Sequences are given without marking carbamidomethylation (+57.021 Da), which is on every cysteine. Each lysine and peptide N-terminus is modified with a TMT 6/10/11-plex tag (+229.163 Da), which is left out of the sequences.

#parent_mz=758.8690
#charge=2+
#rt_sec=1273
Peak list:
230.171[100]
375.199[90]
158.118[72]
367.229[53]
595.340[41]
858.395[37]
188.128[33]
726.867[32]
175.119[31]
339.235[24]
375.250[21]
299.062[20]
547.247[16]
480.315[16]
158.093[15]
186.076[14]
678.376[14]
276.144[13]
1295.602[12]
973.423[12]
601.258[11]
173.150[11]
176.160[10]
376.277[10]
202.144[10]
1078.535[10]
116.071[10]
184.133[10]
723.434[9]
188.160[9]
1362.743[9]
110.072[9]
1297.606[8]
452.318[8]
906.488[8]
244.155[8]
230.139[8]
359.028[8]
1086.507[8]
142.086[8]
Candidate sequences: {"HIDM(ox)VEGDE(me)GR": "fairly confident"}
Molecular formula: C59[13C]4H102N17[15N]O23S
Matched intensity: 62%
Cleavages seen: 6 of 10
From protein: Hexokinase-2 (Hk2, O08528)
Location: 244-254
Protein's organism: Mus musculus
Stretches of unproven order: M4-E6, G7-D8, E9-G10
Fragment annotation: {"immonium H": 110.07, "y1-NH3": 158.09, "y1": 175.12, "whole tag": 230.17, "a1": 339.24, "b1": 367.23, "y3": 375.20, "a2": 452.32, "b2": 480.32, "y5": 547.25, "b3": 595.34, "b4-CH4SO": 678.38, "prec-CH4SO++": 726.87, "y8-CH4SO": 858.40, "b6-CH4SO": 906.49, "y9-CH4SO": 973.42, "b8-CH4SO": 1078.54, "y10-CH4SO": 1086.51}

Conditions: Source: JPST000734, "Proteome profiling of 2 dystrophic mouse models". Biological source: Mus musculus. Conditions of this sample: strain: C57BL/6 background; material: tibialis anterior muscle; health: mixed: healthy and Duchenne muscular dystrophy models; multiplexed genotypes: wild type, mdx, mdx52 (3 mice each); fraction: IEF fraction 48. Peptides were generated by digestion with trypsin. Fragmentation: HCD; instrument: Q Exactive.